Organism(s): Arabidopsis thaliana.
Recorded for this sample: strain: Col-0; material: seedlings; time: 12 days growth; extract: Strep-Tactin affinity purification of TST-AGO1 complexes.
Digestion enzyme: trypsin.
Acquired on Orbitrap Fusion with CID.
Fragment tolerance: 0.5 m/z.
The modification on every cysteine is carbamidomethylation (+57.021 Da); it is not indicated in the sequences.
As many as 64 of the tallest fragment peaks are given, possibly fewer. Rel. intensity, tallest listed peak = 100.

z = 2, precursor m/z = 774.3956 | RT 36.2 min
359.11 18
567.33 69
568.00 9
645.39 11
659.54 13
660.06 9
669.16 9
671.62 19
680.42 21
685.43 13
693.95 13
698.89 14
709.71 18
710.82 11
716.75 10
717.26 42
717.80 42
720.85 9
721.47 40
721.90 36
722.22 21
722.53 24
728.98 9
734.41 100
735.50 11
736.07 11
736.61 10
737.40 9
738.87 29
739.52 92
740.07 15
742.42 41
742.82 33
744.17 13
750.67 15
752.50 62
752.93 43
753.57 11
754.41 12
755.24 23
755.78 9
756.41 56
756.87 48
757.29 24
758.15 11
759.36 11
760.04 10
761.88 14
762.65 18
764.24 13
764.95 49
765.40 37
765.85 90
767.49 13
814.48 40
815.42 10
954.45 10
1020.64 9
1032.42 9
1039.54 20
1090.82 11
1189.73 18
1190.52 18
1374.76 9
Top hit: STPEGARDYLVPSR
Assignment confidence: 0.90
Modified residues: none; Elemental formula: C66H106N20O23; Calculated mass: 1546.7740 Da; Intensity explained: 24%; Bonds covered: 4 of 13; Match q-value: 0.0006; Order not fixed by the main ion series: S1-T2, P3-E4, G5-D8, Y9-V11, P12-R14
Assignments:
y_3 +PSR	359.11
y_6 +YLV	734.41
y_10++	567.33
y_12++ +PE	680.42
b_8	814.48
b_11 +YLV	1189.73
p-H2O++	765.85
y_6 13C	735.50
b_8 13C	815.42